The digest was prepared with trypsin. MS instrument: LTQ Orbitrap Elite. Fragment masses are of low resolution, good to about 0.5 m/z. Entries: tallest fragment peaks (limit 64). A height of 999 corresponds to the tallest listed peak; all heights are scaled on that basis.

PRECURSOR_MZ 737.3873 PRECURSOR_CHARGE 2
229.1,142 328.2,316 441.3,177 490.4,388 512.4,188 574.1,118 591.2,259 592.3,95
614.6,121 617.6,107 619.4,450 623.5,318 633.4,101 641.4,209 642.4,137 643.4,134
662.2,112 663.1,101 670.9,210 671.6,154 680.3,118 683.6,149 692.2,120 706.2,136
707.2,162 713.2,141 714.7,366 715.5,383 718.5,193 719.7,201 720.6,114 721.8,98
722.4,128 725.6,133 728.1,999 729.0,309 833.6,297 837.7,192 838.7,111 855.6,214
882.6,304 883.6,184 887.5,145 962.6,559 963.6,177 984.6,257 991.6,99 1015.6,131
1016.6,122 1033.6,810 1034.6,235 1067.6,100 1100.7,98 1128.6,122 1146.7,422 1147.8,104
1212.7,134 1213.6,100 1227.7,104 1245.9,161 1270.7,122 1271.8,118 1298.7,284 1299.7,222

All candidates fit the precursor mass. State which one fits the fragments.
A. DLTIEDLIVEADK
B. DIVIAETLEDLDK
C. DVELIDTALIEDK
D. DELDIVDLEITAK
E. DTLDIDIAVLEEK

B fits best. b and y ions that find a matching peak: 5 for A, 18 for B, 3 for C, 1 for D and 2 for E.

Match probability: 0.99
Fragment ions: 490.4 -> y4; 619.4 -> y5; 833.6 -> y7; 962.6 -> y8; 1033.6 -> y9; 1146.7 -> y10; 574.1 -> y10++; 229.1 -> b2; 328.2 -> b3; 441.3 -> b4; 512.4 -> b5; 641.4 -> b6; 855.6 -> b8; 984.6 -> b9; 1212.7 -> b11; 1015.6 -> y9-H2O; 623.5 -> y11++ or b6-H2O; 728.1 -> p-H2O++; 963.6 -> y8 13C; 1034.6 -> y9 13C; 1147.8 -> y10 13C; 1213.6 -> b11 13C